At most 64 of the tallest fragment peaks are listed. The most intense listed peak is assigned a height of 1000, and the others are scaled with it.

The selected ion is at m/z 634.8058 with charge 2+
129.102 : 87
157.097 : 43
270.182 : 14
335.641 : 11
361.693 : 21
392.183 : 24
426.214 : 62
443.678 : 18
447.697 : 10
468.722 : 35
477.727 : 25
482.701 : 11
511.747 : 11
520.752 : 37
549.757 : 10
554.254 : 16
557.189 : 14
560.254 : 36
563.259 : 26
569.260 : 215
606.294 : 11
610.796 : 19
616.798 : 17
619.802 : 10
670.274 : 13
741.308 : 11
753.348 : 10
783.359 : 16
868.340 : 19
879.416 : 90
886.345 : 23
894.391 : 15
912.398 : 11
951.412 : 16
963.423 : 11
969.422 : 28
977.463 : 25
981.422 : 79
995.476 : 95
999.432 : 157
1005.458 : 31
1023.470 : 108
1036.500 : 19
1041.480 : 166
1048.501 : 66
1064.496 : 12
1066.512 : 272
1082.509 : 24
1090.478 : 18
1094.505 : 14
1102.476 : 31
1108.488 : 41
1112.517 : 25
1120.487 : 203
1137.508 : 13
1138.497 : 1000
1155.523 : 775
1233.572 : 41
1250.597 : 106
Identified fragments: y5 at 557.189 | y6 +L at 670.274 | y7 +L at 783.359 | y8 +E at 912.398 | y9 +S at 999.432 | y10 +L at 1112.517 | b2 +GV at 157.097 | b3 +L at 270.182 | b8 at 879.416 | b10 +GS at 1023.470 | b11 +N at 1137.508 | y8-18 at 894.391 | y9-18 at 981.422 | y10-18 at 1094.505 | b10-18 at 1005.458 | b11-17 at 1120.487 | a2 at 129.102 | a10 at 995.476
Possible identities:
- GVLSELLEGSNL + a calcium ion in place of two protons (+37.947 Da) (site open) 90%
Protein match: ATP-dependent RNA helicase (B0511.6, O61815) | Observed mass: 1267.597 Da

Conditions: Derived from Caenorhabditis elegans. Conditions of this sample: strain: syp-4::ha(ie29); gfp::cosa-1(meIs8); genotype: HA-tagged SYP-4, GFP-tagged COSA-1; material: meiotic nuclei from germline; time: young adult (48 hours after L1); medium: peptone-enriched nematode growth medium with E. coli OP50; treatment: bait: anti-HA antibody (SYP-4::HA); extract: anti-HA immunoprecipitation, in-gel digestion. The proteins underwent chymotrypsin digestion.